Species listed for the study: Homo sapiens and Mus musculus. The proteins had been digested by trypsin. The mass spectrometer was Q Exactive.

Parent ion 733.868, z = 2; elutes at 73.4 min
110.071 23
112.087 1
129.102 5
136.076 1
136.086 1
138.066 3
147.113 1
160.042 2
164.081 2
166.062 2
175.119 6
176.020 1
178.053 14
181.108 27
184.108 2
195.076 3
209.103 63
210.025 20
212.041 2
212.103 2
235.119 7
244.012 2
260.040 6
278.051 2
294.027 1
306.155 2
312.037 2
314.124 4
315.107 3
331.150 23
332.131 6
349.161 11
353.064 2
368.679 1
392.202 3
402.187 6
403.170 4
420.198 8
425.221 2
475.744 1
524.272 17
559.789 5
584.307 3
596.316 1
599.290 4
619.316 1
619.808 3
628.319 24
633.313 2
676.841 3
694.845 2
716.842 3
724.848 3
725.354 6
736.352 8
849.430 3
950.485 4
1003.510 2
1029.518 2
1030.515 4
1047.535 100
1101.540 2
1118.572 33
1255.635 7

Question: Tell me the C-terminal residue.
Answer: It is arginine (R).

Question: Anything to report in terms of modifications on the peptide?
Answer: No, nothing to report.

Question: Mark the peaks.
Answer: 175.119 [y1 +R]; 599.290 [y4 +FNY]; 736.352 [y5 +H]; 849.430 [y6 +I]; 425.221 [y6(2+)]; 950.485 [y7 +T]; 475.744 [y7(2+)]; 1047.535 [y8 +P]; 524.272 [y8(2+)]; 1118.572 [y9 +A]; 559.789 [y9(2+)]; 1255.635 [y10 +H]; 628.319 [y10(2+)]; 676.841 [y11(2+) +P]; 212.103 [b2 +NP]; 349.161 [b3 +H]; 420.198 [b4 +A]; 1029.518 [y8-H2O]; 1030.515 [y8-NH3]; 1101.540 [y9-NH3]; 619.316 [y10-H2O(2+)]; 619.808 [y10-NH3(2+)]; 195.076 [b2-NH3]; 331.150 [b3-H2O]; 332.131 [b3-NH3]; 402.187 [b4-H2O]; 403.170 [b4-NH3]; 184.108 [a2]; 392.202 [a4]; 725.354 [precursor-NH3(2+)]; 181.108 [HA-CO internal]; 209.103 [HA internal]; 235.119 [PH internal]; 306.155 [PHA internal]; 596.316 [PTIHF internal]; 110.071 [immonium H]; 112.087 [immonium R-NH3]; 136.076 [immonium Y]

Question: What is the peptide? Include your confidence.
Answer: NPHAPTIHFNYR (very strong)

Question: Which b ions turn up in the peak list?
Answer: b2, b3 and b4.

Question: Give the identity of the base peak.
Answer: m/z 1047.535 represents y8, namely the last 8 residues (PTIHFNYR), charge 1+.